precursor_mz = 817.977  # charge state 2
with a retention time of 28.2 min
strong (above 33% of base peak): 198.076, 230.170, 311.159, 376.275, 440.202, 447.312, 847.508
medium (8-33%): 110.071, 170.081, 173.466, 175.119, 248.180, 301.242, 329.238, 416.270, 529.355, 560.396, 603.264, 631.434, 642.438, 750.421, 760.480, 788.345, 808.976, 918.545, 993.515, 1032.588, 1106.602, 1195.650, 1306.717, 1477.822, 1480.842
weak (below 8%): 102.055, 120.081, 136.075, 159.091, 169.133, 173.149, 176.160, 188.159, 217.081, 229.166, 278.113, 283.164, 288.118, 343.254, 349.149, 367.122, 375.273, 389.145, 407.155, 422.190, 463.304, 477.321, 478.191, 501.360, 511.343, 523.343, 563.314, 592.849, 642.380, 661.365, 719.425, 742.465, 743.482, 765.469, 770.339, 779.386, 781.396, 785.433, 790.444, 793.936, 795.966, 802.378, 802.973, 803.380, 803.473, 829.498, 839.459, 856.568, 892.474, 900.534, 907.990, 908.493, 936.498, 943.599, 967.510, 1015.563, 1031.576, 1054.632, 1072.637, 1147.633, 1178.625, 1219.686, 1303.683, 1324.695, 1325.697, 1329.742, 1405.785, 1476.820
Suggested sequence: (tmt)-VSILTLSESSTIR
Confidence in the match: 99%
Other contenders: none found
Elemental formula: C68[13C]4H128N17[15N]O24
Monoisotopic mass: 1633.9453 Da
Bond coverage: 9 of 12
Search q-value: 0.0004
Organism: Chaetomium thermophilum
Precursor neutral mass: 1633.939 Da
Residues whose order the peaks leave open: S9-I12
Assigned peaks:
175.119,y1
563.314,y5
779.386,y7
892.474,y8
993.515,y9
1106.602,y10
1219.686,y11
1306.717,y12
329.238,b1
416.270,b2
529.355,b3
642.438,b4
743.482,b5
856.568,b6
943.599,b7
1072.637,b8
511.343,b3-H2O
1054.632,b8-H2O
1329.742,b11-H2O
301.242,a1
501.360,a3
808.976,p-H2O++
102.055,imm. E
230.170,intact tag

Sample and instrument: organism=Thermochaetoides thermophila. The sample: strain: CGMCC 3.17990; material: mycelium; medium: CCM medium; time: 3 days growth; temperature: 30, 50 and 55 °C mixed in one TMT set; fraction: 2. The digesting enzyme was trypsin. Precursors were fragmented using HCD; instrument: Q Exactive Plus.